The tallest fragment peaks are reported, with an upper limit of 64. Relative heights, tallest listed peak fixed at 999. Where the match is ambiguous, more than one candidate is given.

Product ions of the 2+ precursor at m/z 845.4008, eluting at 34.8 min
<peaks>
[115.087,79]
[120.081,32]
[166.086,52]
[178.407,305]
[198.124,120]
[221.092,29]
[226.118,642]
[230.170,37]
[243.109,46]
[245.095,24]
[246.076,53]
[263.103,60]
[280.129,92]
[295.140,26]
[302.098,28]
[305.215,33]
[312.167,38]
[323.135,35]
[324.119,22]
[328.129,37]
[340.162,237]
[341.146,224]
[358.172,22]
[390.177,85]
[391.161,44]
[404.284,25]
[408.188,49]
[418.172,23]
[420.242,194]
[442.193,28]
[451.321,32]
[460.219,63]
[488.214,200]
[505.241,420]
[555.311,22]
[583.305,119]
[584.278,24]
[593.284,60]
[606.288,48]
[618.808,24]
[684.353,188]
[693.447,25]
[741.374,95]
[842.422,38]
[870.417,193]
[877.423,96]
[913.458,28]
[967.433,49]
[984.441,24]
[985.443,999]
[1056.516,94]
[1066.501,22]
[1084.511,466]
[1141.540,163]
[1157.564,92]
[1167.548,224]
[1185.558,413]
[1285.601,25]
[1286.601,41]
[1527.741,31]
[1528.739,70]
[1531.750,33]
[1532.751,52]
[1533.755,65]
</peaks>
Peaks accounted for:
y1	166.086
y2	280.129
y3	408.188
y4	505.241
y5	606.288
b1	420.242
b2	583.305
b3	684.353
b4	741.374
b5	870.417
b6	985.443
b7	1084.511
b8	1185.558
y2-NH3	263.103
y3-H2O	390.177
y3-NH3	391.161
y4-NH3	488.214
b6-H2O	967.433
b7-H2O	1066.501
b8-H2O	1167.548
a2	555.311
a5	842.422
a7	1056.516
a8	1157.564
PQ-CO internal	198.124
PQ internal	226.118
QN internal	243.109
GED internal	302.098
PQN internal	340.162
F immonium	120.081
cleaved tag	305.215
Rank 1: [TMTpro]-DYTGEDVTPQNF 0.99
Modifications: a TMTpro tag on the N-terminus | Calculated monoisotopic mass: 1688.7854 Da | Precursor mass error: +1.0 ppm | Explained intensity: 74% | Cleavages seen: 11 of 11 | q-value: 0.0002 | From protein: Legumain (LGMN, Q99538) | Observed mass: 1688.787 Da | Stretches of unproven order: none

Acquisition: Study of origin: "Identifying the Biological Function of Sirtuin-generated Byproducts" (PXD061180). The sample was obtained from Homo sapiens. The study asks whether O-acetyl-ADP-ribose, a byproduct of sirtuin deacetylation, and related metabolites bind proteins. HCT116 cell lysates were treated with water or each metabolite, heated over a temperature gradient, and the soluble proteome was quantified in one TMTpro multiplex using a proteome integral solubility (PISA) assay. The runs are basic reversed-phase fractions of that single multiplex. Sample conditions: strain: HCT116; material: cell lysate; extract: soluble fraction after 48-58 °C heat gradient; multiplexed treatments: water control, O-acetyl-ADP-ribose, ADP-ribose, nicotinamide, NAD, AMP (1 mM each). Proteolysis was carried out with trypsin. The measurements used Orbitrap Fusion Lumos as the mass spectrometer and HCD for fragmentation.